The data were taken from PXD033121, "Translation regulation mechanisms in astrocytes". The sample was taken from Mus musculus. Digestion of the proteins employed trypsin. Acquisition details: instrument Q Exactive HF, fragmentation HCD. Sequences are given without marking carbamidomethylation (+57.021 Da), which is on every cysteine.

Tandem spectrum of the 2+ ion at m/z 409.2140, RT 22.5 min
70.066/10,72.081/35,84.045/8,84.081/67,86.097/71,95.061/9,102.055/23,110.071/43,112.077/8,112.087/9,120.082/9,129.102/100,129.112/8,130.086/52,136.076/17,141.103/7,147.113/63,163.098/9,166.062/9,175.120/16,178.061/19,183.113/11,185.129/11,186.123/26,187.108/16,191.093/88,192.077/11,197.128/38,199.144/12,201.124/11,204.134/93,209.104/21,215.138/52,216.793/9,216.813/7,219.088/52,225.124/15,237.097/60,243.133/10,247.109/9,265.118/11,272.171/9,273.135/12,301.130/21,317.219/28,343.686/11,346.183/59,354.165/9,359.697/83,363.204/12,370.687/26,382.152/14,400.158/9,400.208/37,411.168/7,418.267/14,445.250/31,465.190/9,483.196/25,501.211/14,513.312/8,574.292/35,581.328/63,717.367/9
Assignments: y1 = 147.113 | y2 = 204.134 | y3 = 317.219 | y4 = 418.267 | y5 = 581.328 | y6 2+ = 359.697 | b2 = 237.097 | b3 = 400.158 | b4 = 501.211 | y1-H2O = 129.102 | y1-NH3 = 130.086 | y2-H2O = 186.123 | y2-NH3 = 187.108 | y4-NH3 2+ = 201.124 | b2-H2O = 219.088 | b3-H2O = 382.152 | b4-H2O = 483.196 | a2 = 209.104 | parent-H2O 2+ = 400.208 | int. TI-H2O = 197.128 | int. TI = 215.138 | int. YT-H2O = 247.109 | int. YT = 265.118 | int. HY-CO = 273.135 | int. HY = 301.130 | imm K-NH3 = 84.081 | imm L/I = 86.097 | imm H = 110.071 | imm Y = 136.076
Peptide: (ac)-GHYTIGK
Confidence: probable
Mods: acetylation on the N-terminus; Elemental formula: C37H56N10O11; Theoretical neutral mass: 816.4130 Da; Share of listed intensity explained: 66%; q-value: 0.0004; Neutral mass: 816.413 Da; Stretches of unproven order: none